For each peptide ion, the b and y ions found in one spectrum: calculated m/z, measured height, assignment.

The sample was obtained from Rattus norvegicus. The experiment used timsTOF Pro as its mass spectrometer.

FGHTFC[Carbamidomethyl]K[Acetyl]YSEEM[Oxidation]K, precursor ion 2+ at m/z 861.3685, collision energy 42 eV
Ion at 294.148, int. 31.8 <y2>
Ion at 342.156, int. 100.0 <b3>
Ion at 423.191, int. 48.7 <y3>
Ion at 443.204, int. 83.1 <b4>
Ion at 552.233, int. 57.8 <y4>
Ion at 590.272, int. 87.0 <b5>
Ion at 639.265, int. 61.7 <y5>
Ion at 750.303, int. 46.1 <b6>
Ion at 802.329, int. 35.1 <y6>
Ion at 920.408, int. 44.8 <b7>
Ion at 972.434, int. 42.2 <y7>
Ion at 1083.472, int. 27.9 <b8>
Ion at 1132.465, int. 50.0 <y8>
Ion at 1170.504, int. 33.1 <b9>
Ion at 1279.533, int. 41.6 <y9>
Ion at 1299.546, int. 40.9 <b10>
Ion at 1380.581, int. 34.4 <y10>

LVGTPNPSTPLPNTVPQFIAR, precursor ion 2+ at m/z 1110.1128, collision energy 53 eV
Ion at 270.181, int. 60.4 <b3>
Ion at 582.325, int. 49.4 <b6>
Ion at 731.420, int. 95.6 <y6>
Ion at 867.457, int. 86.8 <b9>
Ion at 931.536, int. 53.9 <y8>
Ion at 1077.594, int. 52.7 <b11>
Ion at 1142.632, int. 100.0 <y10>
Ion at 1352.769, int. 22.0 <y12>
Ion at 1540.848, int. 47.2 <y14>

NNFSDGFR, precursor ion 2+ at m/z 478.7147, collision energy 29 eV
Ion at 322.187, int. 14.9 <y2>
Ion at 379.209, int. 34.5 <y3>
Ion at 494.236, int. 23.4 <y4>
Ion at 581.268, int. 100.0 <y5>
Ion at 728.336, int. 42.6 <y6>

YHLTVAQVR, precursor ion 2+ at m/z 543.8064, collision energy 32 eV
Ion at 301.130, int. 64.7 <b2>
Ion at 402.246, int. 31.4 <y3>
Ion at 414.214, int. 31.4 <b3>
Ion at 473.283, int. 23.4 <y4>
Ion at 515.261, int. 8.8 <b4>
Ion at 572.352, int. 14.2 <y5>
Ion at 614.330, int. 22.6 <b5>
Ion at 673.399, int. 64.4 <y6>
Ion at 786.483, int. 100.0 <y7>
Ion at 923.542, int. 26.8 <y8>